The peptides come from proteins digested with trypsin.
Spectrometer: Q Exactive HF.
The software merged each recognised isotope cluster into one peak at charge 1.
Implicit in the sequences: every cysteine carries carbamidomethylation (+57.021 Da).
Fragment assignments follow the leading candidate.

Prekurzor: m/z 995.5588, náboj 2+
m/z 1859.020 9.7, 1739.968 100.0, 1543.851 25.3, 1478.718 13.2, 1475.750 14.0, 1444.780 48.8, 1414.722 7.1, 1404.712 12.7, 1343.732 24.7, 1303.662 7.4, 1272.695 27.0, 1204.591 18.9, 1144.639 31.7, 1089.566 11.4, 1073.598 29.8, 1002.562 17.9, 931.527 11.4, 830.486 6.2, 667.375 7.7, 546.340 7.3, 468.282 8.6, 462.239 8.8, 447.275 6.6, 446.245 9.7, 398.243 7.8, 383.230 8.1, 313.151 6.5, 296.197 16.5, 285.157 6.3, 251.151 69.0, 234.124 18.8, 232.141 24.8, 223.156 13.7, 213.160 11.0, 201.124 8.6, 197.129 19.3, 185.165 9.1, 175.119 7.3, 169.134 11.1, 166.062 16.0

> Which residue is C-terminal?
It is arginine (R).

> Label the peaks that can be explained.
y1 175.12 | y2 232.14 | y9 931.53 | y10 1002.56 | y11 1073.60 | y12 1144.64 | y13 1272.70 | y14 1343.73 | y15 1444.78 | y16 1543.85 | y18 1739.97 | b2 251.15 | b4 447.28 | b5 546.34 | y19-18 1859.02 | a2 223.16 | internal PV-28 169.13 | internal VL-28 185.17 | internal PV 197.13 | internal VT 201.12 | internal VL 213.16 | internal PVV 296.20 | internal PVVTA 468.28

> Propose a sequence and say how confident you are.
LHPVVTAQAAATSAVLLDGR, probability 99%

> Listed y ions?
y1, y2, y9, y10, y11, y12, y13, y14, y15, y16 and y18.